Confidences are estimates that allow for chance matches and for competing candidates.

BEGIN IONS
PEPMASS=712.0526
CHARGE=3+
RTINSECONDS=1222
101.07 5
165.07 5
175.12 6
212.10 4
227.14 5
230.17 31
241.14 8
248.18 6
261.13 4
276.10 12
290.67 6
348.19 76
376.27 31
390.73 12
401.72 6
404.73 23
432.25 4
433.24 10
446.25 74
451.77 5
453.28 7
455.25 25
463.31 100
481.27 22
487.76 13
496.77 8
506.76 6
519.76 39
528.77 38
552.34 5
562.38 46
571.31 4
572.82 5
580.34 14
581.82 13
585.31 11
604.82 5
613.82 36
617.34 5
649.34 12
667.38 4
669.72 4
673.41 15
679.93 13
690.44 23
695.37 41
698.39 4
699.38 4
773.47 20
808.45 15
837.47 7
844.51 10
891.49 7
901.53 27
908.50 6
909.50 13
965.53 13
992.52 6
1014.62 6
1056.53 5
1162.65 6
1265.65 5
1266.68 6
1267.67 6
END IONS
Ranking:
* [TMT6plex]-GGHVDLTM[Oxidation]LGAM[Oxidation]QVSK[TMT6plex] (99%)
Modifications: a TMT 6/10/11-plex tag on the N-terminus, oxidation on M8, oxidation on M12 and a TMT 6/10/11-plex tag on K16
Elemental formula: C85[13C]8H158N22[15N]2O28S2
Monoisotopic mass: 2133.1328 Da
Matched intensity: 83%
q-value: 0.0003
Organism: Gallus gallus
Neutral mass: 2133.136 Da
Order taken from the database: G1-H3
Annotated peaks: y2 at 463.31, b5++ at 348.19, b7-H2O++ at 446.25, y3 at 562.38, b5 at 695.37, b8-H2O++ at 519.76, b8++ at 528.77, b10++ at 613.82, whole tag at 230.17, y1 at 376.27, y7-CH4SO at 901.53, b7++ at 455.25, y4 at 690.44, b6++ at 404.73, b3 at 481.27, y5-CH4SO at 773.47, y4-NH3 at 673.41, b6 at 808.45, b4 at 580.34, b7 at 909.50, y7 at 965.53, internal-M[Oxidation]Q at 276.10, b11++ at 649.34, b9++ at 585.31, y6-CH4SO at 844.51, b3++ at 241.14, a3 at 453.28, b7-H2O at 891.49, y5 at 837.47, y8-CH4SO at 1014.62, y6 at 908.50, b4++ at 290.67, b8 at 1056.53, imm Q at 101.07, a4 at 552.34, b10-H2O++ at 604.82, internal-M[Oxidation]L at 261.13

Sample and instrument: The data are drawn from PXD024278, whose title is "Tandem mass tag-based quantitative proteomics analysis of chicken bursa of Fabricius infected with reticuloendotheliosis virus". The sample originates from Gallus gallus. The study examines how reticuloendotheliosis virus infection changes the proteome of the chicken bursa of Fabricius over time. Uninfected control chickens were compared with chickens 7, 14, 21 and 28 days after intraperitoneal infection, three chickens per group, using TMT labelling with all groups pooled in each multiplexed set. Sample conditions: strain: specific-pathogen-free chicken; material: bursa of Fabricius; fraction: 8. The digestion used trypsin. Fragment spectra were generated by HCD and measured on Q Exactive Plus.